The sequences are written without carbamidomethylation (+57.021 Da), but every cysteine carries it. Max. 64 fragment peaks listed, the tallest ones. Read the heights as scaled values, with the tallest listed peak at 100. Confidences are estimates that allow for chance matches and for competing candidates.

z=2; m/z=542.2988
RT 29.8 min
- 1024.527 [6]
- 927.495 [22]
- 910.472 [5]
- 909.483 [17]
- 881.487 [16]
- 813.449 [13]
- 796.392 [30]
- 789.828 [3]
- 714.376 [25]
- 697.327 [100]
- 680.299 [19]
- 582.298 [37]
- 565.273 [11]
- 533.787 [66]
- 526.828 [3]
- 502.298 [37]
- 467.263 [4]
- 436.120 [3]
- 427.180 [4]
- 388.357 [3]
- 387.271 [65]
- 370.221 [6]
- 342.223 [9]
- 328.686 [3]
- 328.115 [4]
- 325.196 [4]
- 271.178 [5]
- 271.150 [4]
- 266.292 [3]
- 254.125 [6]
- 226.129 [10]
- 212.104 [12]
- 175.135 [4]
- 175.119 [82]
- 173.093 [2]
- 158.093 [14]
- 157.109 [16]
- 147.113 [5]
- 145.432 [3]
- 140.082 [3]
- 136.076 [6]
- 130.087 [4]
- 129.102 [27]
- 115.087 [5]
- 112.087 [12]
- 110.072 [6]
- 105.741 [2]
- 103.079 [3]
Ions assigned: 112.087 Imm-R-NH3 | 157.109 y1-H2O | 158.093 y1-NH3 | 175.119 y1 | 254.125 b2-NH3 | 271.150 b2 | 271.178 y2-NH3 | 328.115 internal PDD | 342.223 a3 | 370.221 b3 | 387.271 y3 | 427.180 internal VPDD | 502.298 y4 | 533.787 precursor-NH3²⁺ | 565.273 b5-NH3 | 582.298 b5 | 680.299 b6-NH3 | 697.327 b6 | 714.376 y6 | 796.392 b7 | 813.449 y7 | 881.487 a8 | 909.483 b8 | 910.472 y8-NH3 | 927.495 y8
Proposed peptide: RNVPDDVLR
Confidence in the match: 99%
Mods: none | Chemical formula: C45H78N16O15 | Theoretical neutral mass: 1082.5833 Da | Error: -0.2 ppm | Share of listed intensity explained: 83% | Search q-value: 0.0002 | Source protein: Dipeptidase 1 (DPEP1, P16444) | Organism: Homo sapiens

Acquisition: The specimen is from Homo sapiens. Digestion: trypsin. Instrument = Q Exactive HF.